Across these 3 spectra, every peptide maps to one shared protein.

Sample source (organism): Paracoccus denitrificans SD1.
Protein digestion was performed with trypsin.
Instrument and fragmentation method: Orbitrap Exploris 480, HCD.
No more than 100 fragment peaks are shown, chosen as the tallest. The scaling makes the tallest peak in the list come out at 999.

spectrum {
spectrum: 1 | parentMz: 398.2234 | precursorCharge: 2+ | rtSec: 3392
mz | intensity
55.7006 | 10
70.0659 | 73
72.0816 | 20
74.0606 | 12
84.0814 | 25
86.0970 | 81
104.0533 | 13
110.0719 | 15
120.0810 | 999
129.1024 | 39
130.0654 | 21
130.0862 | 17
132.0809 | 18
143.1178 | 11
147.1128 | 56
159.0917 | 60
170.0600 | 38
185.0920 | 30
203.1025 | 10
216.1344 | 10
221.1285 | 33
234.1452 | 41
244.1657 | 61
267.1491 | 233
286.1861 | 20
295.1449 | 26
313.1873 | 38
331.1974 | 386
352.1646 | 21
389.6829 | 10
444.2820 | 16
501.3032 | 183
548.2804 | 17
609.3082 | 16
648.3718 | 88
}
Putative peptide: FFGLPSK
Match probability: 0.99
Peak labels: [(70.0659, "immonium P"), (84.0814, "immonium K-NH3"), (86.0970, "immonium L/I"), (120.0810, "immonium F"), (129.1024, "y1-H2O"), (130.0862, "y1-NH3"), (147.1128, "y1"), (185.0920, "internal PS"), (216.1344, "y2-H2O"), (234.1452, "y2"), (267.1491, "a2"), (295.1449, "b2"), (313.1873, "y3-H2O"), (331.1974, "y3"), (352.1646, "b3"), (444.2820, "y4"), (501.3032, "y5"), (648.3718, "y6")]

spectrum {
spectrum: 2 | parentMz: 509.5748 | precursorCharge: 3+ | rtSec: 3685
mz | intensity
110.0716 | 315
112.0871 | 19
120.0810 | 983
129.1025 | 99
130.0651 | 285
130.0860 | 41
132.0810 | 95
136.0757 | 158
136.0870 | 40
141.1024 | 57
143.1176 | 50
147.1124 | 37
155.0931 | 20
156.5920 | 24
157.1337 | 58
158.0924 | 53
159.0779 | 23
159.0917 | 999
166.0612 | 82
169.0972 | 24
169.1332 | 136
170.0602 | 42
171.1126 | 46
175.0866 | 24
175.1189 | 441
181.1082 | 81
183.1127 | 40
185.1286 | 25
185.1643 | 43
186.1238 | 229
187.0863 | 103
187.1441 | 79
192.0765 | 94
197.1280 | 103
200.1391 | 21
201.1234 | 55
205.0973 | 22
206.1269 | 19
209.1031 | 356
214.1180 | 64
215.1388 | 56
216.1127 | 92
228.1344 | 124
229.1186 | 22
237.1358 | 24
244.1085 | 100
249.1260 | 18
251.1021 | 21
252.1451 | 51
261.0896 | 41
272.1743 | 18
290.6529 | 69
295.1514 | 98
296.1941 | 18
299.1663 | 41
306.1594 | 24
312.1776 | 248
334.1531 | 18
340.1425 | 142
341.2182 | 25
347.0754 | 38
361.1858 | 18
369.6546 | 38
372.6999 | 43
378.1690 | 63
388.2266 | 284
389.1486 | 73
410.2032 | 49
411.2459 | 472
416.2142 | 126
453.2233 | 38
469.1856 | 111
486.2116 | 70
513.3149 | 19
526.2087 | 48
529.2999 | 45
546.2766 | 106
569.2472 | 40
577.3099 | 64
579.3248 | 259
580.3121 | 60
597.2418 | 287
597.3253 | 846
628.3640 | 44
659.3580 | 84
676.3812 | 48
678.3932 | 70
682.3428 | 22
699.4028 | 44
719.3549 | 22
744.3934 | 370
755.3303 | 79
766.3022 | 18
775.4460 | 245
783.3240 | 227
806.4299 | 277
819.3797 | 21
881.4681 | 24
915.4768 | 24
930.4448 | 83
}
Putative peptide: AHMEQWFWVHR
Match probability: 0.99
Peak labels: [(110.0716, "immonium H"), (112.0871, "immonium R-NH3"), (120.0810, "immonium F"), (156.5920, "y2++"), (158.0924, "y1-NH3"), (159.0917, "immonium W"), (175.1189, "y1"), (181.1082, "a2"), (206.1269, "y3++"), (209.1031, "b2"), (237.1358, "internal VH"), (261.0896, "internal ME"), (290.6529, "y4-NH3++"), (295.1514, "y2-NH3"), (299.1663, "y4++"), (306.1594, "internal WF-CO"), (312.1776, "y2"), (334.1531, "internal WF"), (340.1425, "b3"), (372.6999, "y5++"), (389.1486, "internal MEQ"), (411.2459, "y3"), (469.1856, "b4"), (526.2087, "internal HMEQ"), (569.2472, "a5"), (597.2418, "b5"), (597.3253, "y4"), (744.3934, "y5"), (755.3303, "a6"), (766.3022, "b6-NH3"), (783.3240, "b6")]

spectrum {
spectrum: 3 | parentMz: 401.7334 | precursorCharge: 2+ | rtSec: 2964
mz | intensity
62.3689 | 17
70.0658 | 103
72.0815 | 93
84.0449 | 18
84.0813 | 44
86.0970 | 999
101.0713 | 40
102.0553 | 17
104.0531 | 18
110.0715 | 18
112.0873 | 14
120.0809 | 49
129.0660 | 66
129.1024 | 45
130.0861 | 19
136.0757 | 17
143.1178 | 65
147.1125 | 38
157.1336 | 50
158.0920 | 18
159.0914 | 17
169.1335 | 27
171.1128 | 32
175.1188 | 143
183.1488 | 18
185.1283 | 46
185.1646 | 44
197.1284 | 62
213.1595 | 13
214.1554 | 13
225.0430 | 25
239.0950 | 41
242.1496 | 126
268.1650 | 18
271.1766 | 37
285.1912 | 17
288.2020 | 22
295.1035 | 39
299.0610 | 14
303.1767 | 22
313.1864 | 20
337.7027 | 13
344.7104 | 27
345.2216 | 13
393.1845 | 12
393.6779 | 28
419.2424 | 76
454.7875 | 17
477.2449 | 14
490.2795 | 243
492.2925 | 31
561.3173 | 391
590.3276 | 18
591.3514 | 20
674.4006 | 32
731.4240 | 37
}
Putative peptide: AGLAAMLR
Match probability: 0.99
Peak labels: [(86.0970, "immonium L/I"), (101.0713, "a2"), (104.0531, "immonium M"), (112.0873, "immonium R-NH3"), (129.0660, "b2"), (143.1178, "internal GL-CO"), (157.1336, "internal LA-CO"), (158.0920, "y1-NH3"), (171.1128, "internal GL"), (175.1188, "y1"), (185.1283, "internal LA"), (214.1554, "a3"), (242.1496, "b3"), (271.1766, "y2-NH3"), (285.1912, "a4"), (288.2020, "y2"), (313.1864, "b4"), (337.7027, "y6++"), (419.2424, "y3"), (490.2795, "y4"), (561.3173, "y5"), (674.4006, "y6"), (731.4240, "y7")]

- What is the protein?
  Lipid A biosynthesis acyltransferase (Pden_1273, A1B1I4).

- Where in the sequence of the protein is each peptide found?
  AGLAAMLR (183-190), FFGLPSK (214-220), AHMEQWFWVHR (280-290).

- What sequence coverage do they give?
  They account for 26 of the protein's 296 residues (9%).